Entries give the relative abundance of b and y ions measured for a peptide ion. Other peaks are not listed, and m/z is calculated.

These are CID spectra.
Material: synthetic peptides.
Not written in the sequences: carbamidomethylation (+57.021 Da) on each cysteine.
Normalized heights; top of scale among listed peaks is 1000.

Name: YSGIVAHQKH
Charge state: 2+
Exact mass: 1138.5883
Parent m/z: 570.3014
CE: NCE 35
251.103:41 "b2"
284.172:27 "y2"
308.124:68 "b3"
310.667:41 "y5(2+)"
360.201:14 "y6(2+)"
412.230:82 "y3"
416.743:41 "y7(2+)"
421.208:110 "b4"
445.254:205 "y8(2+)"
488.770:274 "y9(2+)"
492.767:274 "b9(2+)"
520.277:110 "b5"
549.289:329 "y4"
591.314:14 "b6"
620.326:315 "y5"
719.395:329 "y6"
728.373:205 "b7"
832.479:55 "y7"
856.431:205 "b8"
889.500:68 "y8"
984.526:1000 "b9"
END

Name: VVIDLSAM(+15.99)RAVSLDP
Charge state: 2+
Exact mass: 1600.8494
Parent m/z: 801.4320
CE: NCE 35
231.098:67 "y2"
344.182:22 "y3"
427.255:11 "b4"
431.214:178 "y4"
501.276:33 "b9(2+)"
530.282:33 "y5"
531.766:11 "y10(2+)"
536.795:156 "b10(2+)"
540.339:22 "b5"
586.329:533 "b11(2+)"
601.319:22 "y6"
627.371:178 "b6"
629.845:367 "b12(2+)"
645.822:22 "y12(2+)"
686.387:400 "b13(2+)"
698.408:22 "b7"
702.364:33 "y13(2+)"
743.900:956 "b14(2+)"
751.898:33 "y14(2+)"
757.420:67 "y7"
845.444:22 "b8"
904.456:11 "y8"
1001.545:33 "b9"
1072.582:244 "b10"
1171.650:1000 "b11"
1175.609:11 "y11"
1258.682:89 "b12"
1371.766:600 "b13"
1486.793:133 "b14"
END

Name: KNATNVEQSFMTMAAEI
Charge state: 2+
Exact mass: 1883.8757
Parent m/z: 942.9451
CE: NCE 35
332.182:20 "y3"
403.219:50 "y4"
415.230:20 "b4"
529.273:30 "b5"
534.259:30 "y5"
560.275:10 "b10(2+)"
625.795:20 "b11(2+)"
628.341:160 "b6"
635.307:90 "y6"
676.319:20 "b12(2+)"
741.839:70 "b13(2+)"
757.384:150 "b7"
766.347:70 "y7"
777.358:280 "b14(2+)"
812.877:370 "b15(2+)"
877.398:1000 "b16(2+)"
885.442:220 "b8"
913.416:60 "y8"
972.474:90 "b9"
1000.448:70 "y9"
1119.543:160 "b10"
1128.506:60 "y10"
1250.583:210 "b11"
1257.549:100 "y11"
1351.631:110 "b12"
1356.617:20 "y12"
1482.672:190 "b13"
1553.709:100 "b14"
1624.746:90 "b15"
END

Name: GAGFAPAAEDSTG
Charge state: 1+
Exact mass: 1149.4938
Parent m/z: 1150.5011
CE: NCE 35
501.246:10 "b6"
572.283:60 "b7"
579.226:20 "y6"
643.320:80 "b8"
747.316:1000 "y8"
772.362:90 "b9"
818.353:240 "y9"
887.389:120 "b10"
965.421:20 "y10"
974.421:130 "b11"
1022.443:140 "y11"
1075.469:280 "b12"
END

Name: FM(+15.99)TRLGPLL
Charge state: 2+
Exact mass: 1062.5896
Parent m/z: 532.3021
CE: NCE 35
245.186:10 "y2"
295.111:110 "b2"
342.239:120 "y3"
396.159:60 "b3"
399.260:80 "y4"
410.213:160 "b7(2+)"
466.755:1000 "b8(2+)"
512.344:70 "y5"
552.260:130 "b4"
665.344:140 "b5"
668.445:70 "y6"
722.365:190 "b6"
769.493:440 "y7"
819.418:20 "b7"
916.528:20 "y8"
932.502:80 "b8"
END

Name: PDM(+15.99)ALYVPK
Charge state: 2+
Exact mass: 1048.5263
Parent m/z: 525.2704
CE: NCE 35
213.087:280 "b2"
244.166:830 "y2"
253.652:30 "y4(2+)"
310.194:60 "y5(2+)"
343.234:420 "y3"
345.713:50 "y6(2+)"
360.122:390 "b3"
419.231:240 "y7(2+)"
431.159:270 "b4"
476.744:420 "y8(2+)"
506.297:720 "y4"
544.244:210 "b5"
619.381:320 "y5"
690.419:430 "y6"
707.307:570 "b6"
806.375:1000 "b7"
837.454:510 "y7"
903.428:300 "b8"
952.481:320 "y8"
END

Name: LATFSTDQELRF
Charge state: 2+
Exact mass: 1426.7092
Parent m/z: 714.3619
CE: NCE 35
286.176:60 "b3"
322.187:240 "y2"
433.245:30 "b4"
435.271:150 "y3"
498.243:30 "y8(2+)"
520.277:50 "b5"
564.314:140 "y4"
571.777:40 "y9(2+)"
621.324:90 "b6"
622.301:880 "y10(2+)"
631.822:1000 "b11(2+)"
657.820:90 "y11(2+)"
692.373:390 "y5"
736.351:50 "b7"
807.400:150 "y6"
864.410:40 "b8"
908.447:240 "y7"
993.452:70 "b9"
995.479:480 "y8"
1106.536:150 "b10"
1142.548:160 "y9"
1243.595:100 "y10"
1262.638:10 "b11"
END

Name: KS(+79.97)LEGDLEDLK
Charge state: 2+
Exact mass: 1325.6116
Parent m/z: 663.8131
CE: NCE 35
260.197:940 "y2"
296.101:130 "b2"
298.128:20 "b5(2+)"
309.179:10 "y5(2+)"
355.641:10 "b6(2+)"
366.692:60 "y6(2+)"
375.224:280 "y3"
395.203:70 "y7(2+)"
409.185:60 "b3"
412.184:40 "b7(2+)"
459.724:150 "y8(2+)"
476.705:180 "b8(2+)"
504.266:270 "y4"
516.266:280 "y9(2+)"
534.218:280 "b9(2+)"
538.227:230 "b4"
590.760:90 "b10(2+)"
595.249:470 "b5"
617.350:1000 "y5"
710.276:310 "b6"
732.377:80 "y6"
789.399:430 "y7"
823.360:180 "b7"
918.441:190 "y8"
952.402:110 "b8"
1031.526:380 "y9"
1067.429:720 "b9"
1180.513:240 "b10"
1198.524:210 "y10"
END

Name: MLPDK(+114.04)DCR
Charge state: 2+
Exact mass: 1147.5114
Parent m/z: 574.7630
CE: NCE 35
175.119:20 "y1"
245.132:40 "b2"
335.150:80 "y2"
342.185:40 "b3"
404.174:30 "y5(2+)"
450.177:50 "y3"
452.701:1000 "y6(2+)"
509.243:70 "y7(2+)"
692.314:30 "y4"
699.349:10 "b5"
807.341:80 "y5"
814.376:50 "b6"
904.394:170 "y6"
974.407:30 "b7"
1017.478:10 "y7"
END

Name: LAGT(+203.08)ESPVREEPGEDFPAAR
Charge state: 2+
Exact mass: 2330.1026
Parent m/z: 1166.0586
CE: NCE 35
414.246:40 "y4"
544.754:40 "y10(2+)"
561.314:1000 "y5"
676.341:80 "y6"
785.386:20 "y14(2+)"
828.902:250 "y15(2+)"
862.405:20 "y8"
893.424:20 "y16(2+)"
959.458:480 "y9"
1043.484:20 "b18(2+)"
1073.998:100 "y18(2+)"
1079.003:10 "b19(2+)"
1088.501:50 "y10"
1109.517:10 "y19(2+)"
1114.574:30 "b9"
1217.543:40 "y11"
1243.616:90 "b10"
1372.659:370 "b11"
1373.644:140 "y12"
1526.733:10 "b13"
1655.776:120 "b14"
1656.798:50 "y15"
1770.803:980 "b15"
1917.871:30 "b16"
END

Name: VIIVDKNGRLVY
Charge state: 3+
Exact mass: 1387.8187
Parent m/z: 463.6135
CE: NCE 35
182.081:10 "y1"
213.160:60 "b2"
326.244:10 "b3"
482.764:10 "y8(2+)"
532.298:50 "y9(2+)"
588.840:1000 "y10(2+)"
604.380:60 "b11(2+)"
645.382:20 "y11(2+)"
END

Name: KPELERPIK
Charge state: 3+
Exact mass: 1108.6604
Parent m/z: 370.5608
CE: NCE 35
130.602:10 "y2(2+)"
147.113:20 "y1"
257.179:30 "y4(2+)"
378.242:20 "y6(2+)"
442.764:20 "y7(2+)"
468.282:20 "b4"
482.285:80 "b8(2+)"
491.290:1000 "y8(2+)"
755.477:30 "y6"
END